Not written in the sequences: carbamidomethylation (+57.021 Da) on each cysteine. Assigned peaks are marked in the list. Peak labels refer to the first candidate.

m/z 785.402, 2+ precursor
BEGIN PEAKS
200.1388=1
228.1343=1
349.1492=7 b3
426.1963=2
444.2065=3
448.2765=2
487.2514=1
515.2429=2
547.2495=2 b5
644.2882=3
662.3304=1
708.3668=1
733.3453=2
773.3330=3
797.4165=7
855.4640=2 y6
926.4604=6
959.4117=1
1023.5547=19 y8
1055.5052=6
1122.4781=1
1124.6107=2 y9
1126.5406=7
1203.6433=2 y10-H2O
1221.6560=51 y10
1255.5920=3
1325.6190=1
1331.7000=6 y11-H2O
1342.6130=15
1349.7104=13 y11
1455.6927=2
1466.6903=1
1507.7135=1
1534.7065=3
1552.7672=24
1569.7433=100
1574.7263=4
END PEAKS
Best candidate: GYQPTPAMTK(+86.04)YVK
How sure: 20%
Also possible: GYQPTPAMTKYVK(+86.04), 15%; anything else, 65%
Measured neutral mass: 1568.789 Da

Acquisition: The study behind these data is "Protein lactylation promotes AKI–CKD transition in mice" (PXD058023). Sample origin: Mus musculus. The sample: material: kidney. The protease used was trypsin. The experiment used timsTOF Pro as its mass spectrometer. Multiply charged fragments may be listed at their singly charged m/z, since the data were charge-deconvoluted.